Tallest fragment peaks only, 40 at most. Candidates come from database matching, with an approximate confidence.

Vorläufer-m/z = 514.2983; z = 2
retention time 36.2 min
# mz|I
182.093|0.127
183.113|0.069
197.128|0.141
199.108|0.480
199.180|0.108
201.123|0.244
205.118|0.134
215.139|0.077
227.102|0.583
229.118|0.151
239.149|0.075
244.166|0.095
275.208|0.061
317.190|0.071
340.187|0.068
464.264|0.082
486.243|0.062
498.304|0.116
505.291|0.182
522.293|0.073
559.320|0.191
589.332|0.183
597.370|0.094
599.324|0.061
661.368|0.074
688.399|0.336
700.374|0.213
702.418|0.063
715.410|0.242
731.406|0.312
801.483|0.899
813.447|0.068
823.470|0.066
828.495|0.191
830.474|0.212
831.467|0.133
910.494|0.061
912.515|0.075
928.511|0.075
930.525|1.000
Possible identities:
- QALGVEAALR (confidence 90%)
PTMs: none
Theoretical neutral mass: 1026.5822 Da
Precursor mass error: -0.1 ppm
Share of listed intensity explained: 12%
Bond coverage: 3 of 9
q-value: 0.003
Source protein: coproporphyrin ferrochelatase (CT0763, Q8KEC6)
Protein's organism: Chlorobaculum tepidum
Precursor neutral mass: 1026.582 Da
Peak annotations:
182.093: b(2)-H2O
505.291: prec-H2O²⁺
559.320: y(5)
715.410: y(7)
828.495: y(8)

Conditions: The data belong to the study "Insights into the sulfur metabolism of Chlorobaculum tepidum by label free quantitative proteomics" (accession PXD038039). The sample was taken from Chlorobaculum tepidum TLS. Sample details: material: extracellular sulfur globules; time: 20 hours post incubation. The protease used was trypsin. Fragmentation method: HCD.